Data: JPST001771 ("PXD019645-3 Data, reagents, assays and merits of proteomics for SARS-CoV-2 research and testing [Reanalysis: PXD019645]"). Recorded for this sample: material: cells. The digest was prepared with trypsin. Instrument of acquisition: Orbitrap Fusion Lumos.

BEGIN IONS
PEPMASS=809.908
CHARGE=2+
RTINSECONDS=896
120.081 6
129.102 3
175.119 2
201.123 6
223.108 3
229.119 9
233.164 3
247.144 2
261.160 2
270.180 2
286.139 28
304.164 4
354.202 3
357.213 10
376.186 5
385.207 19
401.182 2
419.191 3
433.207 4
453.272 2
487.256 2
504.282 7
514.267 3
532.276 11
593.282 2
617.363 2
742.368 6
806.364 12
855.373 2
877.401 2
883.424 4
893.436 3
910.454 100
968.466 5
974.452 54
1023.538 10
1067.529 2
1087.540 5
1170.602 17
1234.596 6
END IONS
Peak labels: y9-64 (910.454), y9 (974.452), b3 (286.139), b4 (385.207), y11-64 (1170.602), y7 (806.364), b5 (532.276), a4 (357.213), y10-64 (1023.538), b2 (229.119), a5 (504.282), Imm-F (120.081), a2 (201.123), y11 (1234.596), y7-64 (742.368), y10 (1087.540), GVF internal (304.164), FI-28 internal (233.164), b5-18 (514.267), LGV internal (270.180), y8 (877.401), FI internal (261.160), VF internal (247.144), y1 (175.119)
Assignment: DLGVFIPAPM[Oxidation]AQGMR
P(correct): 55%
Alternatives: DLGVFIPAPMAQGM[Oxidation]R, 45%
Too few site-determining ions to place the modification firmly.
Measured neutral mass: 1617.801 Da